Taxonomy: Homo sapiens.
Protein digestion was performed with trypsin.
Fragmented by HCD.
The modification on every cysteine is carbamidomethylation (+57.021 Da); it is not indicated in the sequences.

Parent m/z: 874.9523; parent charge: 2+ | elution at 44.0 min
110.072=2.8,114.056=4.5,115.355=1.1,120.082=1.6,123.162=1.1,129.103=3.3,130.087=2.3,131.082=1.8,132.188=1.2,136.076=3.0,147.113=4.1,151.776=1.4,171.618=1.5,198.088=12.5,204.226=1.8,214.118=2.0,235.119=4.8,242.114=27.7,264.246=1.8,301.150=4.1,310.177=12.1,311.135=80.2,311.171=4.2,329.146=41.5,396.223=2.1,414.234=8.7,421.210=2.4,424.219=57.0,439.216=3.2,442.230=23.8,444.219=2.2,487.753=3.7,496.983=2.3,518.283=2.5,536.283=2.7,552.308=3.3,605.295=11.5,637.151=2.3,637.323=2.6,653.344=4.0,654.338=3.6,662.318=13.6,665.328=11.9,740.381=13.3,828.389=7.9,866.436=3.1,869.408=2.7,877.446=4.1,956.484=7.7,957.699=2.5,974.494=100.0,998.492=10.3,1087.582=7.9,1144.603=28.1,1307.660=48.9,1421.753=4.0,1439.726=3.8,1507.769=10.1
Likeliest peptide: [+42.0106]-AQSIYGIPHSTLEYK
P(correct): 0.90
Also possible: n/a
PTMs: acetylation on the N-terminus; Chemical formula: C80H121N19O25; Theoretical neutral mass: 1747.8781 Da; Precursor error: +6.8 ppm; Matched intensity: 89%; Cleavages seen: 14 of 14; Species: Homo sapiens; Precursor neutral mass: 1747.890 Da
Explained peaks:
110.072=2.8 immonium H,114.056=4.5 b1,115.355=1.1 ?,120.082=1.6 ?,123.162=1.1 ?,129.103=3.3 y1-H2O,130.087=2.3 y1-NH3,131.082=1.8 ?,132.188=1.2 ?,136.076=3.0 immonium Y,147.113=4.1 y1,151.776=1.4 ?,171.618=1.5 ?,198.088=12.5 ?,204.226=1.8 ?,214.118=2.0 a2,235.119=4.8 PH internal,242.114=27.7 b2,264.246=1.8 ?,301.150=4.1 a3,310.177=12.1 y2,311.135=80.2 b3-H2O,311.171=4.2 ?,329.146=41.5 b3,396.223=2.1 ?,414.234=8.7 a4,421.210=2.4 y3-H2O,424.219=57.0 b4-H2O,439.216=3.2 y3,442.230=23.8 b4,444.219=2.2 ?,487.753=3.7 y8(2+),496.983=2.3 ?,518.283=2.5 ?,536.283=2.7 PHSTL internal,552.308=3.3 y4,605.295=11.5 b5,637.151=2.3 ?,637.323=2.6 ?,653.344=4.0 y5,654.338=3.6 y11(2+),662.318=13.6 b6,665.328=11.9 PHSTLE internal,740.381=13.3 y6,828.389=7.9 ?,866.436=3.1 parent-NH3(2+),869.408=2.7 ?,877.446=4.1 y7,956.484=7.7 y8-H2O,957.699=2.5 ?,974.494=100.0 y8,998.492=10.3 ?,1087.582=7.9 y9,1144.603=28.1 y10,1307.660=48.9 y11,1421.753=4.0 ?,1439.726=3.8 b13,1507.769=10.1 y13